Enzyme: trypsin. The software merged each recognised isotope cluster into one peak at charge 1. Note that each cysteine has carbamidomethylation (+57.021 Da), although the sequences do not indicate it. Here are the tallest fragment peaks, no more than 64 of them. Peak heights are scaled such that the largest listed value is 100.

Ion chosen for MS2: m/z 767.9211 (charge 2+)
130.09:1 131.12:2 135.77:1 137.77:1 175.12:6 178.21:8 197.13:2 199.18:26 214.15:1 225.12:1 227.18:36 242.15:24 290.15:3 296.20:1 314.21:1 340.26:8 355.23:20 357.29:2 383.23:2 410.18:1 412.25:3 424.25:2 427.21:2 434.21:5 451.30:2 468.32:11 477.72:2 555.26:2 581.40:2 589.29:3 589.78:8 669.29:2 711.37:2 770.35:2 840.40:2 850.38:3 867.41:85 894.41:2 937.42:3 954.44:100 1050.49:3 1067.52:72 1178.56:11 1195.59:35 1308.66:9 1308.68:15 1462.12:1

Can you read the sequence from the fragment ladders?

The precursor's neutral mass is 1533.828 Da, given m/z 767.9211 and charge 2+.

y ladder as read from the C-terminus, with water plus a proton (19.018) as the base:
y1 175.12: +156.10 = R
y2 290.15: +115.03 = D
y3 427.21: +137.06 = H
y4 555.26: +128.05 = Q
y6 770.35: +215.09 = a gap consistent with N + T, or Q + S
y7 867.41: +97.06 = P
y8 954.44: +87.03 = S
y9 1067.52: +113.08 = L/I
y10 1195.59: +128.07 = Q
y11 1308.66: +113.07 = L/I
Delta (MH+ - last y): 226.17 = maybe L/I + L/I

b ions: N-terminus first, starting mass one proton (1.007):
b2 227.18: +226.17 = maybe L/I + L/I
b3 340.26: +113.08 = L/I
b4 468.32: +128.06 = Q
b5 581.40: +113.08 = L/I

These singly charged ions give only part of the sequence: <226.17>LQLSP<215.09>QHDR. Mass does not tell L from I, so L stands for either.

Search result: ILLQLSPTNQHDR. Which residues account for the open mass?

- IL: calculated 226.168, observed 226.17
- TN: calculated 215.091, observed 215.09
Total: 1533.826 Da calculated, 1533.828 Da from the precursor.

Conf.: confident
Matched peaks: y1 at 175.12 | y2 at 290.15 | y3 at 427.21 | y4 at 555.26 | y6 at 770.35 | y7 at 867.41 | y7²⁺ at 434.21 | y8 at 954.44 | y8²⁺ at 477.72 | y9 at 1067.52 | y10 at 1195.59 | y11 at 1308.66 | y12²⁺ at 711.37 | b2 at 227.18 | b3 at 340.26 | b4 at 468.32 | b5 at 581.40 | y3-NH3 at 410.18 | y7-NH3 at 850.38 | y8-NH3 at 937.42 | y9-NH3 at 1050.49 | y10-NH3 at 1178.56 | y10-H2O²⁺ at 589.29 | y10-NH3²⁺ at 589.78 | b4-NH3 at 451.30 | a2 at 199.18 | int LQ-CO at 214.15 | int LQ at 242.15 | int LLQ at 355.23